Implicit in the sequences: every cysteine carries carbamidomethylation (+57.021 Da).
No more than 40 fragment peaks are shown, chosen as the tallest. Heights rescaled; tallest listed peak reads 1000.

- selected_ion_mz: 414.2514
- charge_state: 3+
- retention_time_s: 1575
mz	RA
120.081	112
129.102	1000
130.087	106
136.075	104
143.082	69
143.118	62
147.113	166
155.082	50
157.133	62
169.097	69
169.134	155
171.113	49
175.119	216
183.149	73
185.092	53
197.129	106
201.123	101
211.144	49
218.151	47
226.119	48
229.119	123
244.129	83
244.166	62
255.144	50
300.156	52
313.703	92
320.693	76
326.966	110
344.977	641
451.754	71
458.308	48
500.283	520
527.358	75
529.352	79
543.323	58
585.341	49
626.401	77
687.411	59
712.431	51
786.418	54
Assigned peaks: {"175.119": "y1", "211.144": "b4-NH3 2+", "451.754": "y7 2+", "500.283": "y8 2+", "786.418": "y6-NH3"}
ID: LKPVETELRR
Certainty: probable
Mods: none; Formula: C54H97N17O16; Precursor mass error: +2.0 ppm; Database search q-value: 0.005; Measured neutral mass: 1239.732 Da

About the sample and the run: Sample from Sporothrix sp. Digestion: trypsin. Data were collected with HCD fragmentation on Orbitrap Exploris 480.